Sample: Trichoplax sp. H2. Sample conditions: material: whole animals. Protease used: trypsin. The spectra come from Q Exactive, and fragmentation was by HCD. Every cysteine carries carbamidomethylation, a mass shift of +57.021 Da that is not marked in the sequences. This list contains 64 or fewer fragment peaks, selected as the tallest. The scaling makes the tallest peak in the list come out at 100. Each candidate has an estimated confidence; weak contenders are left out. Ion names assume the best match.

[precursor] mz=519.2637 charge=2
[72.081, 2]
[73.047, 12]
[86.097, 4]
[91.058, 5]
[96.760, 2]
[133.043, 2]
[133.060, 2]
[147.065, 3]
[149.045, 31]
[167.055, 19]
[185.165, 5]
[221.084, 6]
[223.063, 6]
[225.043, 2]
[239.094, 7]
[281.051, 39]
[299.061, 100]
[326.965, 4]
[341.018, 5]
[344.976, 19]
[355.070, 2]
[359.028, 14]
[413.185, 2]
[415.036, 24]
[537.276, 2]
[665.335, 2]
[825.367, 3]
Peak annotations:
y5: 537.276
y6 +Q: 665.335
y7 +C: 825.367
y7++: 413.185
a2: 185.165
immonium V: 72.081
immonium L/I: 86.097
immonium C(cam): 133.043
Assignment: VICQGFTGR
Chance of being right: 90%
Competing matches: none found
PTMs: only the fixed ones
Formula: C44H72N14O13S
Calculated monoisotopic mass: 1036.5124 Da
Matched intensity: 7%
Source protein: Succinate--CoA ligase [ADP/GDP-forming] subunit alpha, mitochondrial (TRIADDRAFT_61514, B3SB73)
Position in protein: 39-47
Residues the ladder does not order: V1-I2, G5-R9